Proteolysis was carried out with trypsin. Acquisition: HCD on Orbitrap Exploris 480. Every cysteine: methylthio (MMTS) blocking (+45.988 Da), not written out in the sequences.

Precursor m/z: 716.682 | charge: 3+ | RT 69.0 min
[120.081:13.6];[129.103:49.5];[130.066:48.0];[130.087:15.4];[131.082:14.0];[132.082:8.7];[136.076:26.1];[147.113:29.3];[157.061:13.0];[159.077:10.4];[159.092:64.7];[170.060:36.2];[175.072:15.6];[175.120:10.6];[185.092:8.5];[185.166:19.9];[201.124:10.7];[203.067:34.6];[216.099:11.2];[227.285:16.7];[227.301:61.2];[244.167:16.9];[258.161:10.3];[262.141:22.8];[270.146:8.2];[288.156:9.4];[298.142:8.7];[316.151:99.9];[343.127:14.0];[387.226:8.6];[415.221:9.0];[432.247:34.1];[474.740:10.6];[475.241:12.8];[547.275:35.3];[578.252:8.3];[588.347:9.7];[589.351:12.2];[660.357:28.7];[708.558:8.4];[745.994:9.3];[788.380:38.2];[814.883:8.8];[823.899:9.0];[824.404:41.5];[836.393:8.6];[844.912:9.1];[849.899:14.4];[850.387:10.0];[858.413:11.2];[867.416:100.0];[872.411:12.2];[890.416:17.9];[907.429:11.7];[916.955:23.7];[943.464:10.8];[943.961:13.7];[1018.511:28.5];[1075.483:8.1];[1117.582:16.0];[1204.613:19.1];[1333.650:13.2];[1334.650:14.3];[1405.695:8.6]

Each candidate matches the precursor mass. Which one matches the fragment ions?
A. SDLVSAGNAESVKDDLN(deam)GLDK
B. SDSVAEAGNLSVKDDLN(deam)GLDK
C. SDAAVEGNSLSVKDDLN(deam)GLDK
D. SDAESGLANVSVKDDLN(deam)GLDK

The peptide is SDLVSAGNAESVKDDLN(deam)GLDK (A). Count the b and y ions that match: 18 for A, 12 for B, 11 for C and 11 for D.

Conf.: 99%
Assignments: y(17) 2+ at 867.416 | b(3) at 316.151 | y(1)-H2O at 129.103 | y(15) 2+ at 788.380 | y(5) at 547.275 | b(2) at 203.067 | y(4) at 432.247 | y(1) at 147.113 | y(6) at 660.357 | y(9) at 1018.511 | y(18) 2+ at 916.955 | y(2) at 262.141 | y(11) at 1204.613 | y(8) at 890.416 | y(10) at 1117.582 | a(2) at 175.072 | y(1)-NH3 at 130.087 | b(17)-H2O 2+ at 849.899 | y(12) 13C at 1334.650 | int SA-CO at 131.082 | b(19) 2+ at 943.961 | y(12) at 1333.650 | y(8)-H2O at 872.411 | int SAG at 216.099 | y(17)-H2O 2+ at 858.413 | int SA at 159.077 | b(17)-NH3 2+ at 850.387 | a(3) at 288.156 | y(16) 2+ at 823.899 | b(4) at 415.221 | b(3)-H2O at 298.142 | a(4) at 387.226